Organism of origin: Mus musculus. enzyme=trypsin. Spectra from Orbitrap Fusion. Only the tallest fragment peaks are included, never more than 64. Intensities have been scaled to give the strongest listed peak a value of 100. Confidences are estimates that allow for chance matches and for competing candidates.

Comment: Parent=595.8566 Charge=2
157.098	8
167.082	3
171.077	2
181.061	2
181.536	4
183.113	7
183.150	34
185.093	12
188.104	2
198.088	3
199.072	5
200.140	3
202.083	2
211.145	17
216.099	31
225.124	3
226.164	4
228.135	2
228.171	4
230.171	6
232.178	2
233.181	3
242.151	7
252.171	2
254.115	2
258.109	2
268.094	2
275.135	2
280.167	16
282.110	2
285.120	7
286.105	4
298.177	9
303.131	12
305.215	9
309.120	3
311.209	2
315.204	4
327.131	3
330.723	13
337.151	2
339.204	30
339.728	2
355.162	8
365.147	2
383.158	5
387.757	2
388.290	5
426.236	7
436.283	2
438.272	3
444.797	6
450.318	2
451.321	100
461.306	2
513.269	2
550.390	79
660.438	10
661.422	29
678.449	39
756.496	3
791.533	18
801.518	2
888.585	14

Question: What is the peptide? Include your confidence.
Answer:
#1 TNSPLQVK(tmtpro) (prob. 0.99)

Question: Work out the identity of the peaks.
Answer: 451.321 is y1, 550.390 is y2, 678.449 is y3, 183.150 is int PL-CO, 216.099 is b2, 339.204 is int PLQ, 661.422 is y3-NH3, 791.533 is y4, 211.145 is int PL, 280.167 is int SPL-H2O, 888.585 is y5, 185.093 is int SP, 303.131 is b3, 660.438 is y3-H2O, 298.177 is int SPL, 305.215 is whole tag, 157.098 is int SP-CO, 285.120 is b3-H2O, 242.151 is int LQ, 426.236 is int SPLQ, 444.797 is y5²⁺, 383.158 is b4-NH3, 199.072 is b2-NH3, 286.105 is b3-NH3, 167.082 is int SP-H2O, 200.140 is int QV-CO, 438.272 is int PLQV, 198.088 is b2-H2O, 387.757 is y4-NH3²⁺, 188.104 is a2, 436.283 is y5-NH3²⁺, 513.269 is b5, 228.135 is int QV, 202.083 is int NS, 275.135 is a3

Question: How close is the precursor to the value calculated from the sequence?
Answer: Referenced to the computed m/z of 595.8568, the error is -0.4 ppm.

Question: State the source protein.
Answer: Contactin-associated protein-like 2 (Cntnap2, Q9CPW0), residues 484 to 491.

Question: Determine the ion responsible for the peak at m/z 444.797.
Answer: m/z 444.797, ion y5²⁺, the last 5 residues (PLQVK), charge 2+.